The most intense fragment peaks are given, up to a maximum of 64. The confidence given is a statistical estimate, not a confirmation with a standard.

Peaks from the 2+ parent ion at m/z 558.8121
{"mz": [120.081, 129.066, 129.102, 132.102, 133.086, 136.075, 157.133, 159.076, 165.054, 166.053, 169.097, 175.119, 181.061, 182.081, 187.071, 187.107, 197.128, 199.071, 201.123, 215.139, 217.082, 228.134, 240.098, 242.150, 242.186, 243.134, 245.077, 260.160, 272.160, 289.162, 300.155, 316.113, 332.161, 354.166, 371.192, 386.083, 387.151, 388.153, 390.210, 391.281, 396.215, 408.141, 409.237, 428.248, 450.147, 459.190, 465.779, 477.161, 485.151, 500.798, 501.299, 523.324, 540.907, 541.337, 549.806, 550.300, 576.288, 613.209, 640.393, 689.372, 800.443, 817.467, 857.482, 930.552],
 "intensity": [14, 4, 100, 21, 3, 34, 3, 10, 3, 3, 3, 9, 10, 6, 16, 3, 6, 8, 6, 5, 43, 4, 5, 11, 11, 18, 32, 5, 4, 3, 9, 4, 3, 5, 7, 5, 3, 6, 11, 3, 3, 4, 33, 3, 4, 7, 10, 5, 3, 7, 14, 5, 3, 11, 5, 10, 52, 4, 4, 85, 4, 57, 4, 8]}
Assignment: DAIKLWTNR, probability 0.99
Monoisotopic mass: 1115.6087 Da
Bond coverage: 8 of 8
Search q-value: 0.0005
Protein match: Proline-rich protein 11 (PRR11, Q96HE9)
Location: 71-79
Residues the ladder does not order: none
Peaks accounted for: a2 159.076, y1 175.119, b2 187.071, int. IK 242.186, a3 272.160, y2 289.162, b3 300.155, y3 390.210, y6++ 409.237, b4 428.248, y7++ 465.779, y8++ 501.299, b5-H2O 523.324, b5 541.337, precursor-H2O++ 549.806, precursor-NH3++ 550.300, y4 576.288, y5 689.372, y6-NH3 800.443, y6 817.467, y7 930.552

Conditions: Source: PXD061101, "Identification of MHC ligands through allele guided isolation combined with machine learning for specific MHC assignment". The biological source of the sample is Homo sapiens. Recorded for this sample: strain: LP-1; material: cell line MHC class I immunopeptides; extract: 35% acetonitrile C18 elution. No protease was added before measurement. Acquisition details: instrument Q Exactive, fragmentation HCD.